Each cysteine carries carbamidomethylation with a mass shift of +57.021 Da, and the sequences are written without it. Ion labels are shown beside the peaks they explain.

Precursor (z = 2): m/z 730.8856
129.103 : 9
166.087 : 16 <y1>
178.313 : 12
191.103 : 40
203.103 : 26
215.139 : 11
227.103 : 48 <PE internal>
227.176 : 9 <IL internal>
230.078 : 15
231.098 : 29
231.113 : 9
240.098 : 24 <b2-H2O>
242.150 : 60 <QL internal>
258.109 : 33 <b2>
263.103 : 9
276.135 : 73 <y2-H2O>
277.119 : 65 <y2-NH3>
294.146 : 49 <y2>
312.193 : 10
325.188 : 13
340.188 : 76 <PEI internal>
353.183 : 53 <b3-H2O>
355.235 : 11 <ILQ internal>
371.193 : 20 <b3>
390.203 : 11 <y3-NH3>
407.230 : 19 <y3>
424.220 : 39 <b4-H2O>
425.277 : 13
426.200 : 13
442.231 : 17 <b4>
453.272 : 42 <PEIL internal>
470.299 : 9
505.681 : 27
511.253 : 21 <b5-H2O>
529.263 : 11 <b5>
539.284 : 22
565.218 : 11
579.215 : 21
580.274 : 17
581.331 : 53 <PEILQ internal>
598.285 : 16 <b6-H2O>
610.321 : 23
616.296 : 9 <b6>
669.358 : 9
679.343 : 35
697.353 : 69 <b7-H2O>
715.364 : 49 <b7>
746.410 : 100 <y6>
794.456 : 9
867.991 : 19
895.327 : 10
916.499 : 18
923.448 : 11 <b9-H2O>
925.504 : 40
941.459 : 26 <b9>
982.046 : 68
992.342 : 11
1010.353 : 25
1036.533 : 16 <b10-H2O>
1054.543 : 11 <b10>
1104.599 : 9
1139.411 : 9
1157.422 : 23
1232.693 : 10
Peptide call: EQLASSVPEILQF, probability 99%
PTMs: none
Molecular formula: C66H105N15O22
Calculated monoisotopic mass: 1459.7559 Da
Mass error: +0.5 ppm
Share of listed intensity explained: 62%
Protein match: Lysosomal alpha-glucosidase (GAA, P10253)
Species: Homo sapiens
Measured neutral mass: 1459.757 Da
Residues the ladder does not order: E1-Q2, P8-E9

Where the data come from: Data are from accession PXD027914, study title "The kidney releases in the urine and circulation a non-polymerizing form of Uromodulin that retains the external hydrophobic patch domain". The origin of the sample is Homo sapiens. Sample details: method: Orbitrap Fusion Lumos, chymotrypsin digest, EThcD. The protein sample was treated with chymotrypsin for digestion. The peptide ions were fragmented by HCD.